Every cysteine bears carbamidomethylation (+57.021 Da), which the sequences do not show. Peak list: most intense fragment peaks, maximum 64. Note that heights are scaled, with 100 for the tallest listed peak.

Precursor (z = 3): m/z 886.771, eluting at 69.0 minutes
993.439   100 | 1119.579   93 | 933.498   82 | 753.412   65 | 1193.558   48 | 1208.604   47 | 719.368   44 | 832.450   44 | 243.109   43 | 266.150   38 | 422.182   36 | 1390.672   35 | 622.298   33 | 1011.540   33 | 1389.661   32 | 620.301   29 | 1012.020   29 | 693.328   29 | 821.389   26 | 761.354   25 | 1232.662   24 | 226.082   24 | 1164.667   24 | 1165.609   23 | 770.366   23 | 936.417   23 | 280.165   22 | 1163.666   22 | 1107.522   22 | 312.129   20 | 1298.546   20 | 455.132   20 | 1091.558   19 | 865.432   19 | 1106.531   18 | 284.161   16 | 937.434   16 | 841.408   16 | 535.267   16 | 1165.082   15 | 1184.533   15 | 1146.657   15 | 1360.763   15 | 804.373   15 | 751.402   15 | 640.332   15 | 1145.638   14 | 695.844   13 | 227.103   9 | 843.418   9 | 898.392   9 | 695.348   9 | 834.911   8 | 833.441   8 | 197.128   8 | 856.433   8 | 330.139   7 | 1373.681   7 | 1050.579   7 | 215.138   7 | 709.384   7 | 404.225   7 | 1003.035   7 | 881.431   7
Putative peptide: NQSFCPTVNLDKLWTLVSEQTR plus a sodium ion in place of a proton (+21.982 Da), site not determined
Probability correct: 0.90
Protein: Large ribosomal subunit protein uL15 (RPL27A, P46776) | Location: 66-87 | Protein's organism: Homo sapiens | Neutral mass: 2657.291 Da
Identified fragments:
993.439   100 = unknown | 1119.579   93 = y9+ | 933.498   82 = y8+ | 753.412   65 = unknown | 1193.558   48 = unknown | 1208.604   47 = y20++ | 719.368   44 = y6+ | 832.450   44 = y7+ | 243.109   43 = b2+ | 266.150   38 = unknown | 422.182   36 = unknown | 1390.672   35 = unknown | 622.298   33 = unknown | 1011.540   33 = y17++ | 1389.661   32 = unknown | 620.301   29 = y5+ | 1012.020   29 = unknown | 693.328   29 = unknown | 821.389   26 = unknown | 761.354   25 = b13-H2O++ | 1232.662   24 = y10+ | 226.082   24 = b2-NH3+ | 1164.667   24 = unknown | 1165.609   23 = unknown | 770.366   23 = b13++ | 936.417   23 = unknown | 280.165   22 = unknown | 1163.666   22 = unknown | 1107.522   22 = unknown | 312.129   20 = b3-H2O+ | 1298.546   20 = b11+ | 455.132   20 = unknown | 1091.558   19 = y18++ | 865.432   19 = unknown | 1106.531   18 = unknown | 284.161   16 = unknown | 937.434   16 = unknown | 841.408   16 = unknown | 535.267   16 = unknown | 1165.082   15 = y19++ | 1184.533   15 = unknown | 1146.657   15 = unknown | 1360.763   15 = y11+ | 804.373   15 = unknown | 751.402   15 = unknown | 640.332   15 = unknown | 1145.638   14 = unknown | 695.844   13 = unknown | 227.103   9 = unknown | 843.418   9 = unknown | 898.392   9 = unknown | 695.348   9 = unknown | 834.911   8 = unknown | 833.441   8 = unknown | 197.128   8 = int(TL-H2O) | 856.433   8 = unknown | 330.139   7 = b3+ | 1373.681   7 = unknown | 1050.579   7 = unknown | 215.138   7 = int(TL) | 709.384   7 = unknown | 404.225   7 = y3+ | 1003.035   7 = y17-NH3++ | 881.431   7 = unknown

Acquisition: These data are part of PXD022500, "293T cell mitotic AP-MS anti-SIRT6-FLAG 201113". Sampled organism(s): Homo sapiens. Conditions of this sample: strain: HEK293T; material: cells; treatment: paclitaxel (mitotic arrest); time: mitosis; medium: DMEM with 10% fetal bovine serum; extract: anti-FLAG immunoprecipitation, in-gel digest. enzyme=trypsin. The mass spectrometer used was Q Exactive HF, with HCD as the fragmentation method.